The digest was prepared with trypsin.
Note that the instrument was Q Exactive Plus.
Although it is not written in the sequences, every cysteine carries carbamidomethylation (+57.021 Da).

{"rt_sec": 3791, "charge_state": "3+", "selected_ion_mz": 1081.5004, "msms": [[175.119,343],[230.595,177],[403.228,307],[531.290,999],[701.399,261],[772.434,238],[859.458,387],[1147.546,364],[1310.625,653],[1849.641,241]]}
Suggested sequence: LFGSHVEYNSADEAGNQLYCQSAAVQIDR
Reliability: high, 90%
Formula: C138H208N40O49S | Monoisotopic mass: 3241.4735 Da | Precursor error: +1.8 ppm | Share of listed intensity explained: 89% | Bond coverage: 8 of 28 | Neutral mass: 3241.479 Da | Residues the ladder does not order: L1-L18, C20-Q21, A24-V25, I27-D28
Fragment ions: 175.119: y1 +R; 403.228: y3 +ID; 531.290: y4 +Q; 701.399: y6 +AV; 772.434: y7 +A; 859.458: y8 +S; 1147.546: y10 +CQ; 1310.625: y11 +Y